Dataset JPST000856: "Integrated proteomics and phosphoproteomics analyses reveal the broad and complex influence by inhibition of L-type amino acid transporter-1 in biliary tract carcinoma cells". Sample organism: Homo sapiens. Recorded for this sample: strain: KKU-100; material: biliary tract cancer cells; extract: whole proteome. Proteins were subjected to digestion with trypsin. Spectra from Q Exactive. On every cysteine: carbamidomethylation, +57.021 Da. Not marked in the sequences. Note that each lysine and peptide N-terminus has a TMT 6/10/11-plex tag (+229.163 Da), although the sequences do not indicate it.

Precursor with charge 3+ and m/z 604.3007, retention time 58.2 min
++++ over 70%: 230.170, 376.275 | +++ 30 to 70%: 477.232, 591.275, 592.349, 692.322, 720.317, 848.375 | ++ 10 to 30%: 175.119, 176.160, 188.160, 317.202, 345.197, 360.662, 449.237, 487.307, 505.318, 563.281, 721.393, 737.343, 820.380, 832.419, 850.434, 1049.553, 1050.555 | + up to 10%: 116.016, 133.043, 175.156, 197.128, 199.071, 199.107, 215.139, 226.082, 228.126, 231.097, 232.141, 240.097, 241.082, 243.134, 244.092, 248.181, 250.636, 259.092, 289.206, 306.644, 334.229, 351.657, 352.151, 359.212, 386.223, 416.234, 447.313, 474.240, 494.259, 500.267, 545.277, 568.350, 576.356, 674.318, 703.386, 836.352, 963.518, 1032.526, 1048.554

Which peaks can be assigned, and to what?
376.275: y1, 505.318: y2, 592.349: y3, 721.393: y4, 850.434: y5, 963.518: y6, 317.202: b1, 477.232: b2, 591.275: b3, 720.317: b4, 848.375: b5, 487.307: y2-H2O, 703.386: y4-H2O, 832.419: y5-H2O, 289.206: a1, 449.237: a2, 563.281: a3, 692.322: a4, 820.380: a5, 215.139: internal-IE-CO, 226.082: internal-NE-H2O, 231.097: internal-EE-CO, 241.082: internal-EE-H2O, 243.134: internal-IE, 244.092: internal-NE, 259.092: internal-EE, 133.043: immonium C(cam), 230.170: cleaved tag

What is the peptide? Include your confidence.
#1 SCNEQIEESEK (prob. 99%)